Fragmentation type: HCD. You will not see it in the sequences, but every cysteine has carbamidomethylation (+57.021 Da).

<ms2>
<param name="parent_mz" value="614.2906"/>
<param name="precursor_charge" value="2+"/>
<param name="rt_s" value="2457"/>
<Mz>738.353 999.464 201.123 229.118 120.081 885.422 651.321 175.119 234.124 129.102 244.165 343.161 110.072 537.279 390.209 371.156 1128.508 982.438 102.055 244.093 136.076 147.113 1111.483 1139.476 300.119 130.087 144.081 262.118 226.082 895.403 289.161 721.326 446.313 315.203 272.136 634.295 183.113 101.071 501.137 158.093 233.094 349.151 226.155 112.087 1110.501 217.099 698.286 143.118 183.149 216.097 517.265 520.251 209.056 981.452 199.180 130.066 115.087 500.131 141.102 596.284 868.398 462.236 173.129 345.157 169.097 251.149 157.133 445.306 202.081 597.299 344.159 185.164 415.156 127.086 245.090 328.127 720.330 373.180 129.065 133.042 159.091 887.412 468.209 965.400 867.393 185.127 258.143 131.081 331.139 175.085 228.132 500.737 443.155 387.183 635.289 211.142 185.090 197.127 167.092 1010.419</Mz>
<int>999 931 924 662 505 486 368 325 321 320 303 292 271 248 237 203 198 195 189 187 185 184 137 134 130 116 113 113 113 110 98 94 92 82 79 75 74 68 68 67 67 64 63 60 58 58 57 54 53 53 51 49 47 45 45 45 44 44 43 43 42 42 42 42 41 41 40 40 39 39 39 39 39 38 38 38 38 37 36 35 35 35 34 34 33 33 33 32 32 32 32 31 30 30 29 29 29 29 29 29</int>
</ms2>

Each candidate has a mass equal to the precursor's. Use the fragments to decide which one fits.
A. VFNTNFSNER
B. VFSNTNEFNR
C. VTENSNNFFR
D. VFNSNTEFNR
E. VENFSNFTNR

It's E: VENFSNFTNR.

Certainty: 99%
Fragment annotation: [(102.055, "imm(E)"), (112.087, "imm(R-NH3)"), (120.081, "imm(F)"), (158.093, "y1-NH3+"), (175.119, "y1+"), (201.123, "a2+"), (202.081, "internal-SN"), (216.097, "internal-TN"), (226.082, "internal-EN-H2O"), (229.118, "b2+"), (234.124, "internal-NF-CO"), (244.093, "internal-EN"), (262.118, "internal-NF"), (272.136, "y2-NH3+"), (289.161, "y2+"), (331.139, "internal-NFS-H2O"), (343.161, "b3+"), (349.151, "internal-NFS"), (373.180, "y3-NH3+"), (390.209, "y3+"), (520.251, "y4-NH3+"), (537.279, "y4+"), (634.295, "y5-NH3+"), (651.321, "y5+"), (721.326, "y6-NH3+"), (738.353, "y6+"), (868.398, "y7-NH3+"), (885.422, "y7+"), (981.452, "y8-H2O+"), (982.438, "y8-NH3+"), (999.464, "y8+"), (1110.501, "y9-H2O+"), (1111.483, "y9-NH3+"), (1128.508, "y9+")]